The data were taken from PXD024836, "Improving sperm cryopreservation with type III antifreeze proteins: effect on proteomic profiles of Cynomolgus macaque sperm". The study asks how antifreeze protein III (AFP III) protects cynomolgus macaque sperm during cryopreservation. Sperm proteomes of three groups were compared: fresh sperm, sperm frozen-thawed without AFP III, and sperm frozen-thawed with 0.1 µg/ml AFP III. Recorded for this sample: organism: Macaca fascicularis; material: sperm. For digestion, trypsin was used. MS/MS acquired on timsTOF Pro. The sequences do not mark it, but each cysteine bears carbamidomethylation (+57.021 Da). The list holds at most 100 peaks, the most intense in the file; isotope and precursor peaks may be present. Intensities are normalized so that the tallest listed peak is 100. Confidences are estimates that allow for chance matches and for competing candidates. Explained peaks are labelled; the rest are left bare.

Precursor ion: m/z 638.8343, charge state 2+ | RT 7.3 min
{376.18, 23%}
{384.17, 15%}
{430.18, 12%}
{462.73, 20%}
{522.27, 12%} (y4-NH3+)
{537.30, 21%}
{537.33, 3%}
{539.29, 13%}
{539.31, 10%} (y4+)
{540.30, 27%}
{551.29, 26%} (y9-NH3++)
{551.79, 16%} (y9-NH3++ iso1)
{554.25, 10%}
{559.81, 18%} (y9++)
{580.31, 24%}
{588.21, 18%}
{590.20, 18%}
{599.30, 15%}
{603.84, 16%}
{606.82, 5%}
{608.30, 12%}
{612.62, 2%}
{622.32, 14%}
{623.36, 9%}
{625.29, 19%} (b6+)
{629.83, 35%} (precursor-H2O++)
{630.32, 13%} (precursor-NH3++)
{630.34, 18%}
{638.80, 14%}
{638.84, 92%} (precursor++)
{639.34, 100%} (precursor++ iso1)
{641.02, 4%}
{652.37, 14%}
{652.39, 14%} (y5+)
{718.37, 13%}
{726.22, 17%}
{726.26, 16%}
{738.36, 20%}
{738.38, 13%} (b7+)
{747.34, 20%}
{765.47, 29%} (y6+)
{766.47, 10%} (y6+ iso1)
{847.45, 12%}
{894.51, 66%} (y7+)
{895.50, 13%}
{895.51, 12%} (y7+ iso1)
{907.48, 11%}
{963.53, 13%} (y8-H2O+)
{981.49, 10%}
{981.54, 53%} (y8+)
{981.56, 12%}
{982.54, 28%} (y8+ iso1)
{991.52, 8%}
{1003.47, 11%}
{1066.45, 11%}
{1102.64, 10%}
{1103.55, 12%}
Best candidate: ASHSELIHNLR - high, 99%
Modifications: none | Chemical formula: C54H89N19O17 | Calculated monoisotopic mass: 1275.6684 Da | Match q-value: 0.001 | Cleavage: one end was not made by the enzyme | Order not fixed by the main ion series: A1-S2, H8-R11